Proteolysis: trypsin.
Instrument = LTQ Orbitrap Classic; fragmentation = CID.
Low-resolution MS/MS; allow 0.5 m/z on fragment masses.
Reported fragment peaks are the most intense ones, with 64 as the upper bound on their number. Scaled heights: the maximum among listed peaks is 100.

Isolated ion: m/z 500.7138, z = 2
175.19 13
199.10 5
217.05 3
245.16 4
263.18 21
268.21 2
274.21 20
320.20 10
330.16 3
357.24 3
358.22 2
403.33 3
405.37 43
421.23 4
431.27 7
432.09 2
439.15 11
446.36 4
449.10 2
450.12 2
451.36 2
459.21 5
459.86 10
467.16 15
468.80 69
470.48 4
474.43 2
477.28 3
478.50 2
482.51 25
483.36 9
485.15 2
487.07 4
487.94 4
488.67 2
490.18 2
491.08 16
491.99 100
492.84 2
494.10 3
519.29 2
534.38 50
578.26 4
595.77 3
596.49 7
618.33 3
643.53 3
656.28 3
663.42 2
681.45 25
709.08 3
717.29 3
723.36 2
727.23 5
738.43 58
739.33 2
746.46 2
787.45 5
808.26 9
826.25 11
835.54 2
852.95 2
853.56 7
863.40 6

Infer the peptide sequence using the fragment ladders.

Given a precursor m/z of 500.7138 and a charge of 2+, the neutral mass equals 999.413 Da.

y ions read from the C-terminal end; the starting point is water plus a proton (19.018):
y1 175.19: +156.17 = R
y2 274.21: +99.02 = V
y3 405.37: +131.16 = M
y4 534.38: +129.01 = E
y5 681.45: +147.07 = F
y6 738.43: +56.98 = G
y7 853.56: +115.13 = D
Taking the last y ion from MH+ leaves 146.86 = perhaps F, or M(+15.99)

We read the b series from the N-terminus, starting from a proton (1.007):
b2 263.18: +262.17 = a gap that fits D + F, or D + M(+15.99), or M + M, or V + Y (order open)
b3 320.20: +57.02 = G
b4 467.16: +146.96 = F

Reading, N- to C-terminus: <gap 146.86>DGFEMVR (unresolved stretches are given as masses).

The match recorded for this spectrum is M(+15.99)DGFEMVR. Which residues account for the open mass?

- M(+15.99): calculated 147.035, observed 146.86
Whole peptide: calculated 999.415 Da, measured 999.413.

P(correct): 99%
Ion assignments:
175.19: y1
274.21: y2
405.37: y3
534.38: y4
681.45: y5
738.43: y6
853.56: y7
263.18: b2
320.20: b3
467.16: b4
663.42: y5-18
835.54: y7-18
245.16: b2-18
578.26: b5-18
491.99: parent-18^2
739.33: y6 M+1